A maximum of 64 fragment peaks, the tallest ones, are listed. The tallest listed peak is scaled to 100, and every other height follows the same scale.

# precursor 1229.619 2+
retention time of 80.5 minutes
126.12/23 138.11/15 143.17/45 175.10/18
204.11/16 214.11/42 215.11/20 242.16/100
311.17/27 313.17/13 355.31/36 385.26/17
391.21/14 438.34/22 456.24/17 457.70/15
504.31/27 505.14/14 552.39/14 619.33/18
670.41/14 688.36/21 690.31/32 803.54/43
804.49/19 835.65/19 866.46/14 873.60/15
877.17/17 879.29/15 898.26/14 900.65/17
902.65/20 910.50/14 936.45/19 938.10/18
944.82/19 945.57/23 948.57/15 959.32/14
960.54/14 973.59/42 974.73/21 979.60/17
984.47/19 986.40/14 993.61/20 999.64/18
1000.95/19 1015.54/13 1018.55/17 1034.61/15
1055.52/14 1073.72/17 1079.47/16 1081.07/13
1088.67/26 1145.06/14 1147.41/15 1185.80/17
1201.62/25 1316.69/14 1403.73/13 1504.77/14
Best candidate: [Carbamidomethyl]-LAITNPTADTSDIDAVIADLSER (0.90)
Modifications: carbamidomethylation on the N-terminus
Calculated monoisotopic mass: 2457.2235 Da
Intensity explained: 50%
Bond coverage: 16 of 22
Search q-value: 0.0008
Protein: Dystonin-like (A0A913WYD5)
Location: 7167-7189
Neutral mass: 2457.223 Da
Order not shown by the fragments: L1-A2, N5-D9, S21-E22
Annotated peaks: 143.17 a1; 175.10 y1; 214.11 a2; 242.16 b2; 355.31 b3; 391.21 y3; 438.34 b4-H2O; 456.24 b4; 504.31 y4; 552.39 b5-H2O; 619.33 y5; 690.31 y6; 803.54 y7; 804.49 y7 iso1; 902.65 y8; 936.45 b9-H2O; 973.59 y9; 974.73 y9 iso1; 1055.52 b10; 1088.67 y10; 1201.62 y11; 1316.69 y12; 1403.73 y13; 1504.77 y14

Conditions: Species sampled: Exaiptasia diaphana. The sample: material: host tissue fraction (symbionts removed). The proteins underwent trypsin digestion. The mass spectrometer used was Orbitrap Fusion Lumos, with HCD as the fragmentation method. Low-resolution MS/MS; allow 0.5 m/z on fragment masses.